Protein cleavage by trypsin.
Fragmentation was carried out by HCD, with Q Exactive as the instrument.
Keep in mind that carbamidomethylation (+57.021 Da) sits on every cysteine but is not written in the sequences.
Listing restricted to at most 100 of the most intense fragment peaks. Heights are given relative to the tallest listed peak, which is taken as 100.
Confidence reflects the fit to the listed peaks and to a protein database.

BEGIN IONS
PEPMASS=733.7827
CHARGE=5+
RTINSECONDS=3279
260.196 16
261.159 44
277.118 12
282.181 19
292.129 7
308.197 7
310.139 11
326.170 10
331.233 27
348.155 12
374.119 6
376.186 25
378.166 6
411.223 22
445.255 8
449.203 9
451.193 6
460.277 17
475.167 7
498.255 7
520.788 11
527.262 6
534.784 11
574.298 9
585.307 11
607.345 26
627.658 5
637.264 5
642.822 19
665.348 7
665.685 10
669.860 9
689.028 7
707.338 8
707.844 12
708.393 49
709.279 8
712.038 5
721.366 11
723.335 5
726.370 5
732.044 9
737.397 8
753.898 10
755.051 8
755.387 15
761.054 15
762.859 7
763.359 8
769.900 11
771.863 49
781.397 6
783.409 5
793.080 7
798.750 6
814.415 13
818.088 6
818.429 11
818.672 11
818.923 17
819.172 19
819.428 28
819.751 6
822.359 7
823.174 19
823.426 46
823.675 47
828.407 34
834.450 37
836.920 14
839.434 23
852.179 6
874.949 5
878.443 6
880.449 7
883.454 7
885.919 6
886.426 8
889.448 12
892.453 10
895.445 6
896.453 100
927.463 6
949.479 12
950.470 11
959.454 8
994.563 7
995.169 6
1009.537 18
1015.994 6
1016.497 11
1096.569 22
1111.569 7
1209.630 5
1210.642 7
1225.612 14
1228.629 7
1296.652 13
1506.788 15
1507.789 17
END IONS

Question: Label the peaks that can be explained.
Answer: 260.196 = y2 +LK, 331.233 = y3 +A, 460.277 = y4 +E, 607.345 = y5 +F, 708.393 = y6 +T, 839.434 = y7 +M, 896.453 = y8 +G, 1009.537 = y9 +L, 1096.569 = y10 +S, 1225.612 = y11 +E, 1296.652 = y12 +A, 1506.788 = y14 +PL, 753.898 = y14^2, 1111.569 = y20^2, 1228.629 = y22^2 +PH, 261.159 = b2 +FL, 376.186 = b3 +D, 949.479 = b8, 1209.630 = b10 +FL, 959.454 = b16^2, 1015.994 = b17^2 +I, 878.443 = y8-H2O, 282.181 = int(PLA), 308.197 = int(PPL), 310.139 = int(DPP), 326.170 = int(LDP), 348.155 = int(FEA), 374.119 = int(DEE), 378.166 = int(TFE), 411.223 = int(PLAE), 445.255 = int(PPLH), 449.203 = int(TFEA), 451.193 = int(PHTD), 475.167 = int(TDEE), 498.255 = int(PLAES), 527.262 = int(LHEF), 574.298 = int(PPLHE), 709.279 = int(PHTDEE), 721.366 = int(PPLHEF), 737.397 = int(PLHEFL), 1016.497 = b17^2 13C, 1210.642 = b10 13C, 1507.789 = y14 13C

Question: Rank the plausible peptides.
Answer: FLDPPLHEFLPHTDEEIKPLAESLGMTFEALK, 99%

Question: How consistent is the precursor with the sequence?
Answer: The expected m/z is 733.7780, making the error +6.4 ppm.

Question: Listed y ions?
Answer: y2, y3, y4, y5, y6, y7, y8, y9, y10, y11, y12, y14, y20 and y22.

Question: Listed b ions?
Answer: b2, b3, b8, b10, b16 and b17.

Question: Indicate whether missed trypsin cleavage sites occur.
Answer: No missed sites.